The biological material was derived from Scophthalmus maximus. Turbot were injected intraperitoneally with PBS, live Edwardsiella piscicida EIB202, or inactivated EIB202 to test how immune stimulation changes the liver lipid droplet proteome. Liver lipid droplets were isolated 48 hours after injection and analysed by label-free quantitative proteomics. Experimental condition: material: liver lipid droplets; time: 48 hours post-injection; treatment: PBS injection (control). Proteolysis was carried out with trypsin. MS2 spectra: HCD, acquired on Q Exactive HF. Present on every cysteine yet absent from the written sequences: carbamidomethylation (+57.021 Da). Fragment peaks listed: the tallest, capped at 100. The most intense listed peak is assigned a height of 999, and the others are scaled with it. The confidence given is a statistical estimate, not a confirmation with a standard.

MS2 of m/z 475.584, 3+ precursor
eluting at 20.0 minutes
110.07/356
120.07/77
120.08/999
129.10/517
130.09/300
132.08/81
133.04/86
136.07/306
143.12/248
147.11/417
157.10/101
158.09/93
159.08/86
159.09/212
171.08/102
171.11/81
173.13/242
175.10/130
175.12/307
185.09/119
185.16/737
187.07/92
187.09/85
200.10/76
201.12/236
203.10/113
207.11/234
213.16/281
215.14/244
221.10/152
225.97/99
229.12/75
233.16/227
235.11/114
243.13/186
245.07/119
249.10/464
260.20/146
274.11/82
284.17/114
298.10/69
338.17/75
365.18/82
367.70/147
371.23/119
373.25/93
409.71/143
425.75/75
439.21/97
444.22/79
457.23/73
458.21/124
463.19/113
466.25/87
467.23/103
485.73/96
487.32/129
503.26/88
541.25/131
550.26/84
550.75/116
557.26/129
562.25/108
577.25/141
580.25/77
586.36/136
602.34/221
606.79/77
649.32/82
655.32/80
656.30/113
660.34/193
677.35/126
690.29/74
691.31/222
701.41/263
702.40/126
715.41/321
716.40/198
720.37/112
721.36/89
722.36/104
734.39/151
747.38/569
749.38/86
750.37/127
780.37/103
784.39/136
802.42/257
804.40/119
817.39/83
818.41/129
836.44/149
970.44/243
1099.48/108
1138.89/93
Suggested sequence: LVIEGENLDSAHK, probability 99%
Mods: none | Molecular formula: C61H101N17O22 | Theoretical neutral mass: 1423.7307 Da | Bond coverage: 8 of 12 | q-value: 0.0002
Identified fragments: 110.07 = H immonium, 129.10 = y1-18, 130.09 = y1-17, 147.11 = y1, 185.16 = a2, 213.16 = b2, 284.17 = y2, 338.17 = y3-17, 457.23 = y8^2, 485.73 = y9^2, 541.25 = y10-18^2, 550.26 = y10^2, 557.26 = y5, 606.79 = y11^2, 784.39 = y7, 970.44 = y9, 1099.48 = y10